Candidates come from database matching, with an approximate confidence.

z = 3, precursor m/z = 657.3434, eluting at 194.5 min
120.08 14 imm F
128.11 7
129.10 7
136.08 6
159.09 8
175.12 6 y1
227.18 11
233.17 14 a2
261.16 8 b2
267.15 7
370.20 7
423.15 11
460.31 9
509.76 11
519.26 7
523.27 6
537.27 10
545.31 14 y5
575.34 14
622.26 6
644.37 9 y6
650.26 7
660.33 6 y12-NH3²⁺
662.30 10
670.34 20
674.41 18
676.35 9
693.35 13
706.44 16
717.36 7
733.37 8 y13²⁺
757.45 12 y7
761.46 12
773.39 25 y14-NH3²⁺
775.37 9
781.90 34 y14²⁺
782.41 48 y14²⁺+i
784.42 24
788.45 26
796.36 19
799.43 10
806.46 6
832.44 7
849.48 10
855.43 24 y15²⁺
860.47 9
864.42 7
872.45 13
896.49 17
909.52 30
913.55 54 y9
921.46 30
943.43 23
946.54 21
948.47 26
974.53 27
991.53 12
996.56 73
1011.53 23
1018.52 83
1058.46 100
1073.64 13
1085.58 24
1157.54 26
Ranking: {"FIFPEDNH(cam)GVIVLAEGR": "65%", "anything else": "35%"}

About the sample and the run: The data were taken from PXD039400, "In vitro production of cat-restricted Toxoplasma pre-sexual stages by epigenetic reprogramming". Species in the dataset: Homo sapiens and Toxoplasma gondii RH. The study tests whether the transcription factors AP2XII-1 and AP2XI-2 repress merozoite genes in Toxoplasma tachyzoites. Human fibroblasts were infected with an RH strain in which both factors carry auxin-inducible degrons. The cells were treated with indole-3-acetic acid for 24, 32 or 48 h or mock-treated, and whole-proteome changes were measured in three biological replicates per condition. The sample: strain: RH AP2XII-1 mAID / AP2XI-2 mAID; material: infected human foreskin fibroblast cells; genotype: AP2XII-1 and AP2XI-2 conditional double knockdown (auxin-inducible degron); treatment: indole-3-acetic acid (AP2 depletion); time: 48 h; medium: DMEM with 10% fetal bovine serum. Peptides were produced with trypsin as the protease. Mass spectrometer used: Q Exactive HF.